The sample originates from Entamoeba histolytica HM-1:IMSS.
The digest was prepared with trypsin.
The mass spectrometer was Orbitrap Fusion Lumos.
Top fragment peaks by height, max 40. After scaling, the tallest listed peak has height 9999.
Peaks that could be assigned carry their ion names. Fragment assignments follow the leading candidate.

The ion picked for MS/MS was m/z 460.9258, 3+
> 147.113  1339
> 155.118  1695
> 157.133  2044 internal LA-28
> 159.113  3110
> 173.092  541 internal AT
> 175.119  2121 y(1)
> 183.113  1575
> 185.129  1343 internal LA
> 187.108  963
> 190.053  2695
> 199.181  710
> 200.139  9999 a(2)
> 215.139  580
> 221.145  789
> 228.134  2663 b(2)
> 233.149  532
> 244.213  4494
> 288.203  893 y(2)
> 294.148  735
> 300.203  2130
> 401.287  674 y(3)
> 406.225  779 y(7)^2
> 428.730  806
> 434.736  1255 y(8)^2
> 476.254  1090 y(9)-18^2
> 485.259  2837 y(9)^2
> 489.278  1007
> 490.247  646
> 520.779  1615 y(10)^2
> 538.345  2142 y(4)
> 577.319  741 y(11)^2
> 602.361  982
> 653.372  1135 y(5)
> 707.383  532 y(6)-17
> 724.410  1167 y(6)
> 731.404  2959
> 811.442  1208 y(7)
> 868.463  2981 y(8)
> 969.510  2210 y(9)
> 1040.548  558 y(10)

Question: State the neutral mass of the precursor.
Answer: 1379.756 Da; that is (m/z − 1.00728) times 3.

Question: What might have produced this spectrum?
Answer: NILATGSADHIIR
Posterior probability: 99%

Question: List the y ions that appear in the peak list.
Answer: y1, y2, y3, y4, y5, y6, y7, y8, y9, y10 and y11.

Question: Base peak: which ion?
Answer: m/z 200.139 is labelled a(2), which refers to the first 2 residues (NI), charge 1+, minus CO.

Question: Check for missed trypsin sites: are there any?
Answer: No, none.